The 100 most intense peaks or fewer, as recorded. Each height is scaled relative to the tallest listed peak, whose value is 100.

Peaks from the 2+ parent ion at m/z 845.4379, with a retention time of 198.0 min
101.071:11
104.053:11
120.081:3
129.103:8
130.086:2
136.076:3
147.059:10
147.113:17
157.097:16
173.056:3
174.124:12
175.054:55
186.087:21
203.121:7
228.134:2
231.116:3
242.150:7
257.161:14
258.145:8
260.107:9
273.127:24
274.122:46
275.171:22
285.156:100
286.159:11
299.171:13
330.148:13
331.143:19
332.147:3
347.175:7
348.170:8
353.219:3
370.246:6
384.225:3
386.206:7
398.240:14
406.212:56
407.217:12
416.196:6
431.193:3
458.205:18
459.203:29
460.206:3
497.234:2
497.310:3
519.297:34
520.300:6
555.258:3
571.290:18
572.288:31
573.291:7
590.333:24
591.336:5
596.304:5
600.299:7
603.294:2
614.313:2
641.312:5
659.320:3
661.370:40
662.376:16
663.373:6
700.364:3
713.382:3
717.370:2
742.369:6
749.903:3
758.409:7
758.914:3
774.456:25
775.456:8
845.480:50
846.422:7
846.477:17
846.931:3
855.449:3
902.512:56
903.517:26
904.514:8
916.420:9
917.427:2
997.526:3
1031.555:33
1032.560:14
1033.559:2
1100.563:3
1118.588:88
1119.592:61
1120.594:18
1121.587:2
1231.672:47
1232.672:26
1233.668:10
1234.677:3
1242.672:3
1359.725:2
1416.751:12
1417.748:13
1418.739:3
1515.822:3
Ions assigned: {"101.071": "Q immonium", "104.053": "M immonium", "129.103": "y1-H2O", "130.086": "y1-NH3", "147.059": "a1", "147.113": "y1", "157.097": "int. VG", "175.054": "b1", "186.087": "int. GQ", "242.150": "int. QL", "257.161": "y2-H2O", "258.145": "y2-NH3", "260.107": "int. MQ", "274.122": "b2", "275.171": "y2", "285.156": "int. VGQ", "286.159": "int. VGQ 13C", "299.171": "int. GQL", "331.143": "b3", "332.147": "b3 13C", "386.206": "int. GQLS", "398.240": "int. VGQL", "406.212": "y3", "407.217": "y3 13C", "459.203": "b4", "460.206": "b4 13C", "519.297": "y4", "520.300": "y4 13C", "555.258": "b5-NH3", "572.288": "b5", "573.291": "b5 13C", "590.333": "y5", "591.336": "y5 13C", "641.312": "b6-H2O", "659.320": "b6", "661.370": "y6", "662.376": "y6 13C", "663.373": "y6 13C2", "700.364": "y14-NH3(2+)", "749.903": "y15-NH3(2+)", "758.409": "y15(2+)", "758.914": "y15(2+) 13C", "774.456": "y7", "775.456": "y7 13C", "902.512": "y9", "903.517": "y9 13C", "904.514": "y9 13C2", "916.420": "b9", "917.427": "b9 13C", "1031.555": "y10", "1032.560": "y10 13C", "1033.559": "y10 13C2", "1118.588": "y11", "1119.592": "y11 13C", "1120.594": "y11 13C2", "1231.672": "y12", "1232.672": "y12 13C", "1233.668": "y12 13C2", "1234.677": "y12 13C3", "1359.725": "y13", "1416.751": "y14", "1417.748": "y14 13C", "1515.822": "y15"}
Plausible peptides:
#1 (carb)-MVGQLSEGAIAAIMQK (99%)
PTMs: carbamylation on the N-terminus
Calculated mass: 1688.8590 Da
Matched intensity: 82%
From protein: Replication protein A 70 kDa DNA-binding subunit (RPA1, P27694)
Location: 1-16
Order taken from the database: G8-A9

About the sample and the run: The sample analysed here came from Homo sapiens. Proteins were digested with trypsin. Fragmentation | HCD.